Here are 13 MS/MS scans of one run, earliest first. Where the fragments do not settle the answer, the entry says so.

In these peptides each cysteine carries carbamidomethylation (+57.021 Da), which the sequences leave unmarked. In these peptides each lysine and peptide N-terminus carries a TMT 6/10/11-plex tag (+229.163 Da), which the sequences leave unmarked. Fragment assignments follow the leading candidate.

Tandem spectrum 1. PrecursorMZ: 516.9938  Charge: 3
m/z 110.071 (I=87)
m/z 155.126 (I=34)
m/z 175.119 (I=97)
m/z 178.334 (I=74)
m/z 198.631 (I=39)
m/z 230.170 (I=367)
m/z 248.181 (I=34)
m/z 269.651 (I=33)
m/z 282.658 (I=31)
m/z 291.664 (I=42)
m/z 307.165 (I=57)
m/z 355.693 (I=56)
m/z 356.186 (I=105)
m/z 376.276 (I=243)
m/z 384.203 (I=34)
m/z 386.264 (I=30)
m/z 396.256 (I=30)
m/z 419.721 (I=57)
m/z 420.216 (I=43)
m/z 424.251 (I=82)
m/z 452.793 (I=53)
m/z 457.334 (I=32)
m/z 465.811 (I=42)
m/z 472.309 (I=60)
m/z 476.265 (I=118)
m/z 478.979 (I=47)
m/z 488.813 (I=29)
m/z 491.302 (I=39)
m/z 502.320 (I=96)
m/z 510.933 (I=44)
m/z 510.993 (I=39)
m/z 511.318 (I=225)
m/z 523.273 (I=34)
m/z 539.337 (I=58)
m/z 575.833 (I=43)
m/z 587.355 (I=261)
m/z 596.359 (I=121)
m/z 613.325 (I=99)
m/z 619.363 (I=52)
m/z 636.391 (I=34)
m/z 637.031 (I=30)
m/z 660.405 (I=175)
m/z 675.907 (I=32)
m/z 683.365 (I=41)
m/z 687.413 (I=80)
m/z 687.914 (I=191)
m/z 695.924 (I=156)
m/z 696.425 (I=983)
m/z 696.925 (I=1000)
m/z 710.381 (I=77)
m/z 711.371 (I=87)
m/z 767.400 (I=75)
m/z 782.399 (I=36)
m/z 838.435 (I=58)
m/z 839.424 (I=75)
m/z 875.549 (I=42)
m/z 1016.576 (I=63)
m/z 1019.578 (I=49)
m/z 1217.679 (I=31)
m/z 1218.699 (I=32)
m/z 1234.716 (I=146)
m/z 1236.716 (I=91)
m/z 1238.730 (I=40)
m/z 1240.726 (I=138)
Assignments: -
Likeliest peptide: no confident match

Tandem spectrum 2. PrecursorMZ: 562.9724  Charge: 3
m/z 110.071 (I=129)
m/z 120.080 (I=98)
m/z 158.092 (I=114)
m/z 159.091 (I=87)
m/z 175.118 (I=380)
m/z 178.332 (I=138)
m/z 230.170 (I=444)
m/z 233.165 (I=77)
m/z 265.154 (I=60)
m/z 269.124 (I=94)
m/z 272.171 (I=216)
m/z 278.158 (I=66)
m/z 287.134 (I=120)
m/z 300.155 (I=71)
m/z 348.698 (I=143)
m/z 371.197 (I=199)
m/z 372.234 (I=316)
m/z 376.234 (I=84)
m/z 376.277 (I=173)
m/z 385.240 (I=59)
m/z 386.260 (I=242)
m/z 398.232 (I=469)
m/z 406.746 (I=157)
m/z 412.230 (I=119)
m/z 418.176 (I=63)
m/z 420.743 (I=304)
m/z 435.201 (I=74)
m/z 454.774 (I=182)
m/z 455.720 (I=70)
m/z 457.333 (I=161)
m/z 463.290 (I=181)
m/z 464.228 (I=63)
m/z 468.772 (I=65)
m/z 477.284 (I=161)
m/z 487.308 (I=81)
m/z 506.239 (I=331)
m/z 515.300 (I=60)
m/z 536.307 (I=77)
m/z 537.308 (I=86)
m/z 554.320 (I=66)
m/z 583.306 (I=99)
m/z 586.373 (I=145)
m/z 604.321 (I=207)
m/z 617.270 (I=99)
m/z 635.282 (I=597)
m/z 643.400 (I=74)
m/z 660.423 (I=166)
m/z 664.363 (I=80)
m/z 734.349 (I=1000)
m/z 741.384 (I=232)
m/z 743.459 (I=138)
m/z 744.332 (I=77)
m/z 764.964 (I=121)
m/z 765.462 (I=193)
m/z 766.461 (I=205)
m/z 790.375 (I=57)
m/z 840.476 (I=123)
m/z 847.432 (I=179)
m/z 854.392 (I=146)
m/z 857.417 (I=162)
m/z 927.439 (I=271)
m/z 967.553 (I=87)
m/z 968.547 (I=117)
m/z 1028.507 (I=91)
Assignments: -
Likeliest peptide: none found

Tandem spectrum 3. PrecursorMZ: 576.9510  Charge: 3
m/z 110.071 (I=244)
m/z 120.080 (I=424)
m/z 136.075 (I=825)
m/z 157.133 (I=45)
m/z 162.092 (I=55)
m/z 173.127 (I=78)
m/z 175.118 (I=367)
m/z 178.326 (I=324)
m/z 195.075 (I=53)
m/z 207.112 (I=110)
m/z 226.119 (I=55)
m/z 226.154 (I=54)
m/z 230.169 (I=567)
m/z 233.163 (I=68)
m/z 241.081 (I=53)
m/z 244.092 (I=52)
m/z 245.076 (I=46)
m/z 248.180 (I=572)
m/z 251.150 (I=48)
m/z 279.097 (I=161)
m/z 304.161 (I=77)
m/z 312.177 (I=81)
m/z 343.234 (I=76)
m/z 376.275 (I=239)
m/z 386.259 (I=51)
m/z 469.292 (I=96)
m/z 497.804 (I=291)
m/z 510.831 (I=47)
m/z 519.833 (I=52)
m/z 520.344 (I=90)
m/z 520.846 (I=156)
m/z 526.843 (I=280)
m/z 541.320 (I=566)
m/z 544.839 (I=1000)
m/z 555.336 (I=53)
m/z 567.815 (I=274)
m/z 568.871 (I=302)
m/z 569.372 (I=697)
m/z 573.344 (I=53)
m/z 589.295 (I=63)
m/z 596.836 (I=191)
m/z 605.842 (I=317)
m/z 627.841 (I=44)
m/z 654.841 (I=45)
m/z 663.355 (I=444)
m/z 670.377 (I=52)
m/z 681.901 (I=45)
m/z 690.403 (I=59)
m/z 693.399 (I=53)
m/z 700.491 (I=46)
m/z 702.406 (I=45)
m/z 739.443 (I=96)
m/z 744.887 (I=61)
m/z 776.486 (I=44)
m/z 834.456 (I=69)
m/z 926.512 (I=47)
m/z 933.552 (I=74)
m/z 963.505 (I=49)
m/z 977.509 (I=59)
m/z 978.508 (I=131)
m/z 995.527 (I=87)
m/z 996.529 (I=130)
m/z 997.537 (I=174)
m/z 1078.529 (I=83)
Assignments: -
Likeliest peptide: no reliable match

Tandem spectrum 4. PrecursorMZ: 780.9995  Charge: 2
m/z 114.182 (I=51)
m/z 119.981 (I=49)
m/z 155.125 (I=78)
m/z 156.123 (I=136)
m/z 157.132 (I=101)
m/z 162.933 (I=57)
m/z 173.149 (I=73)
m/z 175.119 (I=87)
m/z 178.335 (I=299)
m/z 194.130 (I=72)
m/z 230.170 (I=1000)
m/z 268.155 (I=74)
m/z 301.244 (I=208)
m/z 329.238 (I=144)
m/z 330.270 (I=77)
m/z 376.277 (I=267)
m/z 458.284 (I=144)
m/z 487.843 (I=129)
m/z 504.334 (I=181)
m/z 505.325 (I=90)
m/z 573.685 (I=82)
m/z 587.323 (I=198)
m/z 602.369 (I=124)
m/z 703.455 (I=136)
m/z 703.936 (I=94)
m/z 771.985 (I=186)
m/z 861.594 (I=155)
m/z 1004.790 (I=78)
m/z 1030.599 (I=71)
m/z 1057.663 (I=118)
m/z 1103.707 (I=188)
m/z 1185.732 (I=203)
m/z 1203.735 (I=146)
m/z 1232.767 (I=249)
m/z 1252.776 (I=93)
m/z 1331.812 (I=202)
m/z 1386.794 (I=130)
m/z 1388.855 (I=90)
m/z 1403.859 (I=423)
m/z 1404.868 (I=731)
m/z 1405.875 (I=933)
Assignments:
376.277  y1 +K
504.334  y2 +Q
861.594  y3 +K
487.843  y4++ +I
1103.707  y5 +E
1232.767  y6 +E
329.238  b1 +V
458.284  b2 +E
587.323  b3 +E
1057.663  b5 +IK
1185.732  b6 +Q
301.244  a1
771.985  prec-H2O++
230.170  whole tag
Likeliest peptide: VEEIKQK (0.90)
Modified residues: only the fixed ones

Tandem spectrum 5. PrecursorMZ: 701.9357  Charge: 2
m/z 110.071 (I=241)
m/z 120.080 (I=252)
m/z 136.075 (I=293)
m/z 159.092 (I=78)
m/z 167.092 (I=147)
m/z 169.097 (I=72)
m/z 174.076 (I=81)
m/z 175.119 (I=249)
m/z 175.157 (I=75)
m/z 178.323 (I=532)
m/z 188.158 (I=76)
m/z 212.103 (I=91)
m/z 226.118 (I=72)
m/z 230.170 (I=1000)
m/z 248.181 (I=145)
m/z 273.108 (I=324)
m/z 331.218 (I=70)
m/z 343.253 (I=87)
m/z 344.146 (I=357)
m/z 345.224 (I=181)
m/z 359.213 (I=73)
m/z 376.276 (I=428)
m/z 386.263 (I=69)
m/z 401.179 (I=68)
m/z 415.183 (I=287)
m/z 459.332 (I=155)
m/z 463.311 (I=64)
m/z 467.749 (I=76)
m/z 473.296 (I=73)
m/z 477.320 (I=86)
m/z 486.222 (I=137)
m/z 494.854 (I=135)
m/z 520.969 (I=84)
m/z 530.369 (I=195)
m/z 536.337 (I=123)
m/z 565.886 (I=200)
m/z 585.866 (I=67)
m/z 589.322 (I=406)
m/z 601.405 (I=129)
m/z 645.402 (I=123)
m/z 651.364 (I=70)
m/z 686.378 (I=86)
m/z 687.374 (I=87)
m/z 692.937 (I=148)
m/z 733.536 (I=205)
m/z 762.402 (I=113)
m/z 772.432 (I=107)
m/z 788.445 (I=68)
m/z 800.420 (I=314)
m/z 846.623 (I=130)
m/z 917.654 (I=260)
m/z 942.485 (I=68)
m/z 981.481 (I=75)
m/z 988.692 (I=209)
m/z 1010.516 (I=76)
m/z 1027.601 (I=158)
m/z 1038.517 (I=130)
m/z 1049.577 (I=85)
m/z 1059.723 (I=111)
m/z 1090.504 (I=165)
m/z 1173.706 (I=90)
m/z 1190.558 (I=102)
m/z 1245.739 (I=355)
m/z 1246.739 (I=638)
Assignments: -
Likeliest peptide: no confident match

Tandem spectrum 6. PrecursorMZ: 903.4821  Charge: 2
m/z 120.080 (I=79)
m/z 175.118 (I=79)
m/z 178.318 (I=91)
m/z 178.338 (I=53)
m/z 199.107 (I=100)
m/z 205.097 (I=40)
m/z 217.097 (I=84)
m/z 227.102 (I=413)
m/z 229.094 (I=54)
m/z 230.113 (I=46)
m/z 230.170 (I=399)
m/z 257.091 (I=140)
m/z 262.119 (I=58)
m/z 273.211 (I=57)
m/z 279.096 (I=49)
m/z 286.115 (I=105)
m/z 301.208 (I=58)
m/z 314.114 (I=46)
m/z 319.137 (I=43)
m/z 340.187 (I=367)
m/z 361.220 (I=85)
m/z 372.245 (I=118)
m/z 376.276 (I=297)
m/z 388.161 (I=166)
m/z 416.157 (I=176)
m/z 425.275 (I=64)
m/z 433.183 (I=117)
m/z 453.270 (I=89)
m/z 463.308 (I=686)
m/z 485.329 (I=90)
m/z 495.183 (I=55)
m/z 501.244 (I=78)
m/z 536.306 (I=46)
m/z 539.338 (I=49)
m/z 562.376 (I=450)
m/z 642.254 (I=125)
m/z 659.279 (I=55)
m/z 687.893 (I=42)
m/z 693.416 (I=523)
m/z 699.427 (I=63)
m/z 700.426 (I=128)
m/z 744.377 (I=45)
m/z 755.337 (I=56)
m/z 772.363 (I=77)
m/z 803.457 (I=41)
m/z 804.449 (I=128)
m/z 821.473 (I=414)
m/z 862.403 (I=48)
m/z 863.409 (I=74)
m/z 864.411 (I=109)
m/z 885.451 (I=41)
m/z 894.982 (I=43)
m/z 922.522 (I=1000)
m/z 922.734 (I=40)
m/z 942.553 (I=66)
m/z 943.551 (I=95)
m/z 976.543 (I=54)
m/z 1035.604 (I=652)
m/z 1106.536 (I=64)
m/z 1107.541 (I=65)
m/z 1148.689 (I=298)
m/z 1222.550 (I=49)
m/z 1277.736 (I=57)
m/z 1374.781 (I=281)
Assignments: -
Likeliest peptide: not identified

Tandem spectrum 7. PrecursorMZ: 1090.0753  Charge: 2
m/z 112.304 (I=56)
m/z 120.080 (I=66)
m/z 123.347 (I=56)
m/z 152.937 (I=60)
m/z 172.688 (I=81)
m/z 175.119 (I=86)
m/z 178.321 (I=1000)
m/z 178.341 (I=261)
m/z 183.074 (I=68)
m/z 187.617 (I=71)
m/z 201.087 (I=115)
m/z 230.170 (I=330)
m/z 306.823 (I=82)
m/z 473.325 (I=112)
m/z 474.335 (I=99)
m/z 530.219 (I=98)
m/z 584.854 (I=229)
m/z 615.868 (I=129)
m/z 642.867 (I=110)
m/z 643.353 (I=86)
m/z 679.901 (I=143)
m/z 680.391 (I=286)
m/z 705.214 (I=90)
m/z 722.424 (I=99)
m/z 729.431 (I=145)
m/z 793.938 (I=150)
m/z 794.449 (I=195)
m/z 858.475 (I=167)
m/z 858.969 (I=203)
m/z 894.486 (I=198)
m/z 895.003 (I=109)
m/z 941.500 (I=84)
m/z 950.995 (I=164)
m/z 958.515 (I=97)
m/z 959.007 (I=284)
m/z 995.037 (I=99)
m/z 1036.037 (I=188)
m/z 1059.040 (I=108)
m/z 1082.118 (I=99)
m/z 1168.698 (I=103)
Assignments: -
Likeliest peptide: unassigned

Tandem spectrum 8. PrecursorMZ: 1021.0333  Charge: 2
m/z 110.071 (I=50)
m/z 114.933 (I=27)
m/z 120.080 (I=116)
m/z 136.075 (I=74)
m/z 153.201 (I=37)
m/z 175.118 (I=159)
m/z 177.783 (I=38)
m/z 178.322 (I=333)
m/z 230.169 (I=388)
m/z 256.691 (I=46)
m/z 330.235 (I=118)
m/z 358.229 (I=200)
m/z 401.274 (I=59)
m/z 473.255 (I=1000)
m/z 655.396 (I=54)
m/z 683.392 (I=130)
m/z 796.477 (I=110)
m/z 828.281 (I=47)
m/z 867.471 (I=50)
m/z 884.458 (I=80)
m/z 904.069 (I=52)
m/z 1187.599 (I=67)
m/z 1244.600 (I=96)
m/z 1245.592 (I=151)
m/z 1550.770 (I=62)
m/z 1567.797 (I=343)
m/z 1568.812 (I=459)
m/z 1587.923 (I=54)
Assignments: -
Likeliest peptide: no confident match

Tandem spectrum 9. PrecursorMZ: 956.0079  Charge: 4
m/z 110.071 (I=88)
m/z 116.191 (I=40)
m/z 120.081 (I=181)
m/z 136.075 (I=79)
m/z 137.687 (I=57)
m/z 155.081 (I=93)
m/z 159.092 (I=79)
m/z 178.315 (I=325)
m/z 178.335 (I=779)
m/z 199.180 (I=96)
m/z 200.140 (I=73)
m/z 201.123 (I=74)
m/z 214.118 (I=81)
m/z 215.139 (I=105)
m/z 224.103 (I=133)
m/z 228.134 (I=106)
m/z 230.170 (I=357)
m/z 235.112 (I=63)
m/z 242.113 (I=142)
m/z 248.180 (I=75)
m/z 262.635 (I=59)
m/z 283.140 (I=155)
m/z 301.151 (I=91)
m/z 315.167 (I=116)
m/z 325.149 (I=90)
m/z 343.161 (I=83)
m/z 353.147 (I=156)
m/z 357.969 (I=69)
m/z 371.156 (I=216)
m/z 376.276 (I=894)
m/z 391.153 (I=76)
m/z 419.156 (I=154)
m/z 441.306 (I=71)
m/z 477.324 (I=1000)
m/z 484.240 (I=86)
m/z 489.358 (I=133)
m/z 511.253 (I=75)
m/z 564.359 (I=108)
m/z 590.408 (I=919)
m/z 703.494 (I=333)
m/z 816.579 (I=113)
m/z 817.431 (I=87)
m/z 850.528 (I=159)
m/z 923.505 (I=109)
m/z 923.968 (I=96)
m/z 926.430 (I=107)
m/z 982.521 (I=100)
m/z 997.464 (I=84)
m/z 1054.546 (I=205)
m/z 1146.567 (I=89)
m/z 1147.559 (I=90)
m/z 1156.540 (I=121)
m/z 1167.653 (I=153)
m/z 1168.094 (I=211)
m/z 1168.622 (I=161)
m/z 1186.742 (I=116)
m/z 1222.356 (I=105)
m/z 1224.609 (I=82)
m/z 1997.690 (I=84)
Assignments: -
Likeliest peptide: no reliable match

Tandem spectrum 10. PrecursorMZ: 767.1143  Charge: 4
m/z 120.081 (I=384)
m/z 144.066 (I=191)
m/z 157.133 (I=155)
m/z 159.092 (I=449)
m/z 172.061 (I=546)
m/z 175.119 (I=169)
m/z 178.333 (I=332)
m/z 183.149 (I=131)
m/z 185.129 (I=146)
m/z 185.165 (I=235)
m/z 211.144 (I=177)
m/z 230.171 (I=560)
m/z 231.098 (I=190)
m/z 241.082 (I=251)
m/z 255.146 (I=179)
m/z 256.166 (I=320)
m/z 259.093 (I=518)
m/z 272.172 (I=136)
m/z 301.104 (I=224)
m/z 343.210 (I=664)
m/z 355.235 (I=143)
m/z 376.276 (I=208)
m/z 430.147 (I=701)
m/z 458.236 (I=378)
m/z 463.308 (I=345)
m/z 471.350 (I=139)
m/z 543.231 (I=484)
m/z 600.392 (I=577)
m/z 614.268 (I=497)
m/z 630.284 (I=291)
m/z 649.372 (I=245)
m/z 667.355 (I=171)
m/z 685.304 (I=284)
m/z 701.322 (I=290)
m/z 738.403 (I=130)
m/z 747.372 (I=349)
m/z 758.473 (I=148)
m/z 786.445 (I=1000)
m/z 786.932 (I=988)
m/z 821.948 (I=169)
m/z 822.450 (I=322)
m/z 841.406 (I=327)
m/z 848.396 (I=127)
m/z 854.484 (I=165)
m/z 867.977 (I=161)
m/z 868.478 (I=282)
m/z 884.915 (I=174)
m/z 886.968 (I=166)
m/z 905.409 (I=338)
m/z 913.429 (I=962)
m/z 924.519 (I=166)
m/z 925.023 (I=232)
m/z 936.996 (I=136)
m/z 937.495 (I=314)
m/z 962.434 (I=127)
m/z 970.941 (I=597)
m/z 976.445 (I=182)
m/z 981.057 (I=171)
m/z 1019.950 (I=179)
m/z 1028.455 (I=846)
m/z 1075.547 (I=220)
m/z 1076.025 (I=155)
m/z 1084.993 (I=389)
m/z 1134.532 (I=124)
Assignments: -
Likeliest peptide: no peptide assigned

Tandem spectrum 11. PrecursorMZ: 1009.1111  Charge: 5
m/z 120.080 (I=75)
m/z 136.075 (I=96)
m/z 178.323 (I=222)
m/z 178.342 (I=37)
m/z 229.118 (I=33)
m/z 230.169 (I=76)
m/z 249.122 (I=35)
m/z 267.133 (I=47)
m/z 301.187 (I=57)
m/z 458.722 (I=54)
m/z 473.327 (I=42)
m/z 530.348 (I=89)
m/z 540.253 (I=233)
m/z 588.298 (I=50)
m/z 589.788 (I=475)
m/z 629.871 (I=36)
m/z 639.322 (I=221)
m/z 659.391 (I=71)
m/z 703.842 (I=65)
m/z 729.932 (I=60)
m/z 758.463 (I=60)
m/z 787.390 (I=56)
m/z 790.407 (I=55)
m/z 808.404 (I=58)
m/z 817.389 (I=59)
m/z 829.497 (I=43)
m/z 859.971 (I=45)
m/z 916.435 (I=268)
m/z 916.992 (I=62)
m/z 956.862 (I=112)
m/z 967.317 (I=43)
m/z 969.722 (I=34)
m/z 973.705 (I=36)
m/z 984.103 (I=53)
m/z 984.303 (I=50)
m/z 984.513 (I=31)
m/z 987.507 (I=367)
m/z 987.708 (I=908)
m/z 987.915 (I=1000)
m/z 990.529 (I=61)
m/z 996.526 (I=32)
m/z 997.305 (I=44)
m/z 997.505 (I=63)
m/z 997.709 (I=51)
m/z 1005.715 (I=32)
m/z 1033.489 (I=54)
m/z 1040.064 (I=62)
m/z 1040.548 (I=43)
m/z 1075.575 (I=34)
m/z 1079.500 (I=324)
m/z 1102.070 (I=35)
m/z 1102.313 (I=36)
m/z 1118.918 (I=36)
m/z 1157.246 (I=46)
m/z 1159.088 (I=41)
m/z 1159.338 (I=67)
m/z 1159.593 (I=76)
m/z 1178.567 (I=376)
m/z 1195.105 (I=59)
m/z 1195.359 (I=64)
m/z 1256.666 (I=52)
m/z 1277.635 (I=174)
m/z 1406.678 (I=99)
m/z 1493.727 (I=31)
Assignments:
473.327  y2 +PK
990.529  b7
1493.727  b12
1005.715  prec-NH3^5
120.080  imm(F)
136.075  imm(Y)
230.169  whole tag
Likeliest peptide: AM(ox)TLQEAEAFVGAERCTMKTLTETDLYCEPPEVQPPPK (0.35)

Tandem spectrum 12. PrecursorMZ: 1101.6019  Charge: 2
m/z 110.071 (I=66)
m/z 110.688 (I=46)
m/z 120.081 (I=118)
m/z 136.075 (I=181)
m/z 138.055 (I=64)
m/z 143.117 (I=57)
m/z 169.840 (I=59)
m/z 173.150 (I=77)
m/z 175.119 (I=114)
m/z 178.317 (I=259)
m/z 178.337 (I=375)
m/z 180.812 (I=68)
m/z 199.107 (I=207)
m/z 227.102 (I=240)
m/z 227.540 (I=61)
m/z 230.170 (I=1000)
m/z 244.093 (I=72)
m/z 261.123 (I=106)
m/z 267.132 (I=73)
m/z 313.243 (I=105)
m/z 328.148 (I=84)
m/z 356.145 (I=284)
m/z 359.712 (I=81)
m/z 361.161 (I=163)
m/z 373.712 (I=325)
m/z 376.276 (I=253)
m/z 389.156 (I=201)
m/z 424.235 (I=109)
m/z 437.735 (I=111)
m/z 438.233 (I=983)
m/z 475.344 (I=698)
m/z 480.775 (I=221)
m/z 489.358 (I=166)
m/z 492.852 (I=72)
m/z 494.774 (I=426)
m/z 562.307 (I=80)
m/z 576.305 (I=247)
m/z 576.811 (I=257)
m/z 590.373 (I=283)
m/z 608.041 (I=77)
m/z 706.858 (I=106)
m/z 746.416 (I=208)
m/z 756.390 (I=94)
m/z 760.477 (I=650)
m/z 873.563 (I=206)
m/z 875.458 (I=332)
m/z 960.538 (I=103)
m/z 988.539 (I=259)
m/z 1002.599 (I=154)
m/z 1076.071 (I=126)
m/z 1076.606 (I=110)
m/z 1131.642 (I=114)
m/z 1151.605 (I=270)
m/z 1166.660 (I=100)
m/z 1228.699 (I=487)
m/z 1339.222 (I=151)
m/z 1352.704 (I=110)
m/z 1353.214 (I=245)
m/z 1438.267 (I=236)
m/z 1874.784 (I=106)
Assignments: -
Likeliest peptide: no confident match

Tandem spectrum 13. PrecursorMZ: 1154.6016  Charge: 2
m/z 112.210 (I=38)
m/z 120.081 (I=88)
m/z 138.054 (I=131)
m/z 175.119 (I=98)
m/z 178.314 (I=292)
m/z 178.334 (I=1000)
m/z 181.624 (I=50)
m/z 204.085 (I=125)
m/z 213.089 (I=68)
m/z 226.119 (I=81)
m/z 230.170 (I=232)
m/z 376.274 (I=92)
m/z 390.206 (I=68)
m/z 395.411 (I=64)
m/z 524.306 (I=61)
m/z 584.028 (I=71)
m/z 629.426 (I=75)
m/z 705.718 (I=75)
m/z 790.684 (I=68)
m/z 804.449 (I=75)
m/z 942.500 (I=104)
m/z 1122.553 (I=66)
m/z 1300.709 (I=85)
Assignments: -
Likeliest peptide: none found

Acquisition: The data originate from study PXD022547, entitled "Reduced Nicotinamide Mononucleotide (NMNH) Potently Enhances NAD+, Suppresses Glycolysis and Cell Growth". Source organism: Homo sapiens. Sample conditions: material: cultured cells. The protease used was trypsin. Acquisition: HCD on Orbitrap Fusion Lumos.